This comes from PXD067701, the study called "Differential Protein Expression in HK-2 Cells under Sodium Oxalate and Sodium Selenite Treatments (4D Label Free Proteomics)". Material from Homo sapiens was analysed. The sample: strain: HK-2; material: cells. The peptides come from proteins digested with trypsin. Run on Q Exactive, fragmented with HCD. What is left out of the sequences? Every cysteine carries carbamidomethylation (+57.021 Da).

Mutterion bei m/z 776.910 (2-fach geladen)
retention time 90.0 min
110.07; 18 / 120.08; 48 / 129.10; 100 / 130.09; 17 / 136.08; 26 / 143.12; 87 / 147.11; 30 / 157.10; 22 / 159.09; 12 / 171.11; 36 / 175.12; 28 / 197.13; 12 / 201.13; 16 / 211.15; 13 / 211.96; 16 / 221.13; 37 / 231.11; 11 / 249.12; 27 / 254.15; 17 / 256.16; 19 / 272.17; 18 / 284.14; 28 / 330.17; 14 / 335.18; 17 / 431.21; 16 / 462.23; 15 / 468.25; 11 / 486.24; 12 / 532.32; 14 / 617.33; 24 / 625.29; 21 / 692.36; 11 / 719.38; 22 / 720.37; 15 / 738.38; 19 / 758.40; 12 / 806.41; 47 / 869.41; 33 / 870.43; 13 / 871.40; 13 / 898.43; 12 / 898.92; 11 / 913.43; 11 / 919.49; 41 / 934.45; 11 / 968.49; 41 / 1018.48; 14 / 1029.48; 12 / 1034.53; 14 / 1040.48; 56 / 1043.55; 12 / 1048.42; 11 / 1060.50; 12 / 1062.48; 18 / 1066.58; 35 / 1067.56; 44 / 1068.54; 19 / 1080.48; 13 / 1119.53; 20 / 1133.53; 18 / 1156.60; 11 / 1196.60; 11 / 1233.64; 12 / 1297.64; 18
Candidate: GVVTEVVMIYDAEK [confident, 99%]
Calculated monoisotopic mass: 1551.7854 Da; Share of listed intensity explained: 30%; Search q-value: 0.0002; Source protein: DAZ-associated protein 1 (DAZAP1, Q96EP5); Cleavage: one end was not made by the enzyme; Order not fixed by the main ion series: G1-V2, D11-E13
Peak identities:
a2: 129.10
y1-NH3: 130.09
immonium Y: 136.08
y1: 147.11
b2: 157.10
y3-NH3: 330.17
y4: 462.23
b5-H2O: 468.25
y5: 625.29
y6-H2O: 720.37
y6: 738.38
y7: 869.41
y8: 968.49
y9: 1067.56
y10: 1196.60
y11: 1297.64